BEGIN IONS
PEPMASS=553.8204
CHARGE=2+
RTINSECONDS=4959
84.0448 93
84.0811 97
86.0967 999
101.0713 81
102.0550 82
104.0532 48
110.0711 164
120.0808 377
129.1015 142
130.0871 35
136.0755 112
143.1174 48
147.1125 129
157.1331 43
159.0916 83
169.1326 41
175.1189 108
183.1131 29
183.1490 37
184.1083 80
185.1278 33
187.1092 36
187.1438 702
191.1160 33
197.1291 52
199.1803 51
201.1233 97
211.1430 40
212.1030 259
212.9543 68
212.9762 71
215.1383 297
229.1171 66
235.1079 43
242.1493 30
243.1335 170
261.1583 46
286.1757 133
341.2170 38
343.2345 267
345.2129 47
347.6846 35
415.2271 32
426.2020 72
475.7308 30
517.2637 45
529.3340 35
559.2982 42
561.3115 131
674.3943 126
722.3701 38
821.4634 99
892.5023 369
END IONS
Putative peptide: TIAFISWLR (confident)
Mods: none; Molecular formula: C54H83N13O12; Precursor mass error: -2.0 ppm; Intensity explained: 58%; Cleavages seen: 5 of 8; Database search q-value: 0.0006; Neutral mass: 1105.626 Da
Ions assigned: immonium L/I 86.0967, immonium F 120.0808, int IA-CO 157.1331, immonium W 159.0916, y1 175.1189, int IS-H2O 183.1131, int IA 185.1278, a2 187.1438, b2-H2O 197.1291, int IS 201.1233, b2 215.1383, int FI 261.1583, b3 286.1757, y4 561.3115, y5 674.3943, y6 821.4634, y7 892.5023

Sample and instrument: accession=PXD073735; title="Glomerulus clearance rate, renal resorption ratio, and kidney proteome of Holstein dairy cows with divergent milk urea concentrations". Taxon: Bos taurus. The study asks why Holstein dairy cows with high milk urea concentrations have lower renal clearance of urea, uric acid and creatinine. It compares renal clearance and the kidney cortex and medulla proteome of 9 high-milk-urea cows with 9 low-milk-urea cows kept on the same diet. Sample conditions: strain: German Holstein; material: kidney cortex and medulla; medium: total mixed ration, 15% crude protein. Proteins were proteolysed with trypsin. These spectra were measured on Q Exactive HF.